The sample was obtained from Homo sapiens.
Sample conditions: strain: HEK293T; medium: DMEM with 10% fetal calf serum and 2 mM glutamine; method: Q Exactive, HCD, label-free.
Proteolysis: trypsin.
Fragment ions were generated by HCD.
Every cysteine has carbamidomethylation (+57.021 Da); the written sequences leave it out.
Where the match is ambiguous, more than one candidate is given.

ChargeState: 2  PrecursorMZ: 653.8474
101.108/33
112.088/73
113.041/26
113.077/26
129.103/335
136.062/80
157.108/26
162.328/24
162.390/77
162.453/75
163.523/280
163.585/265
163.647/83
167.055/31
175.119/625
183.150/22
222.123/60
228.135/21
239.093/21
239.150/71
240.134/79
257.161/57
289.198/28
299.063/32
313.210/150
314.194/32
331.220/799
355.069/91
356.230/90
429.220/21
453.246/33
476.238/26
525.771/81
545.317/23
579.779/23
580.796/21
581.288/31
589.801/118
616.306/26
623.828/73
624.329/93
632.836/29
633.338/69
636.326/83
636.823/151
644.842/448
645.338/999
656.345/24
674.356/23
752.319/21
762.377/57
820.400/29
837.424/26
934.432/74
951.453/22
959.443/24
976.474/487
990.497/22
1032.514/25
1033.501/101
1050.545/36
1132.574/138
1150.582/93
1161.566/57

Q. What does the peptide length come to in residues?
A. A total of 10 residues.

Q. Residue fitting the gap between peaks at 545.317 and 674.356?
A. Difference 129.039, in line with glutamate (E) (residue mass 129.043).

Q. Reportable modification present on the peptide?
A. No reportable modification.

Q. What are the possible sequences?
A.
1. KQVNYEVDRR (prob. 0.99)

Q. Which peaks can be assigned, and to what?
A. 101.108 = a1+, 112.088 = imm R-NH3, 157.108 = y1-H2O+, 175.119 = y1+, 228.135 = int(QV), 239.150 = b2-H2O+, 240.134 = b2-NH3+, 257.161 = b2+, 313.210 = y2-H2O+, 314.194 = y2-NH3+, 331.220 = y2+, 356.230 = b3+, 429.220 = y3-NH3+, 453.246 = b4-NH3+, 476.238 = y7++, 525.771 = y8++, 545.317 = y4+, 580.796 = y9-H2O++, 581.288 = y9-NH3++, 589.801 = y9++, 616.306 = b5-NH3+, 633.338 = b5+, 644.842 = prec-H2O++, 645.338 = prec-NH3++, 656.345 = y5-H2O+, 674.356 = y5+, 762.377 = b6+, 820.400 = y6-NH3+, 837.424 = y6+, 934.432 = y7-NH3+, 959.443 = b8-NH3+, 976.474 = b8+, 1032.514 = y8-H2O+, 1033.501 = y8-NH3+, 1050.545 = y8+, 1132.574 = b9+, 1161.566 = y9-NH3+

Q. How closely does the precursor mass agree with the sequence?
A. The calculated m/z comes out at 653.8468, for an error of +1.0 ppm.

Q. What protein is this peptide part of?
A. Acetyl-CoA carboxylase 1 (ACACA, Q13085), residues 1338 to 1347.